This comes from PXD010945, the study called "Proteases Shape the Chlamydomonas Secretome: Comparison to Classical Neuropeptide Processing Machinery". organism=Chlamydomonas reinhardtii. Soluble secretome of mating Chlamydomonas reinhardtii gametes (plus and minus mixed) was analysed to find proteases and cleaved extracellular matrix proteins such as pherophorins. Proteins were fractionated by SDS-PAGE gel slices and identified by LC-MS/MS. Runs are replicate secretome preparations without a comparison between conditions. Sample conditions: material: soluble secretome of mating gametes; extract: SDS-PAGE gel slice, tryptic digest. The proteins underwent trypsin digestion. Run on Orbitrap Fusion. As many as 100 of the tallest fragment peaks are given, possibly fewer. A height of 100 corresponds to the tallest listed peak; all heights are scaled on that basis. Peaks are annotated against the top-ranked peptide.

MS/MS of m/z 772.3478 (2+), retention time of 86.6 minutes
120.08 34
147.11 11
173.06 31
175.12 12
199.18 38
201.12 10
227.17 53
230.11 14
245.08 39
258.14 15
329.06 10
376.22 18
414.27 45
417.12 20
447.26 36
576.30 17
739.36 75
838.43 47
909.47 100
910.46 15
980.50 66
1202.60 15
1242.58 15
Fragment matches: 909.47 = y8 | 739.36 = y6 | 980.50 = y9 | 838.43 = y7 | 245.08 = internal DE | 447.26 = y4 | 120.08 = imm F | 173.06 = b2 | 417.12 = b4 | 376.22 = y3 | 576.30 = y5 | 258.14 = y2-NH3 | 1242.58 = y11 | 230.11 = internal TQ | 147.11 = y1
Rank 1: GDEDFAAVYEATQK, high
PTMs: none
Elemental formula: C67H98N16O26
Intensity explained: 73%
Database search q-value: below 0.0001
From protein: Uncharacterized protein (CHLRE_11g467617v5, A0A2K3D7G8)
Order not shown by the fragments: G1-D2, T12-Q13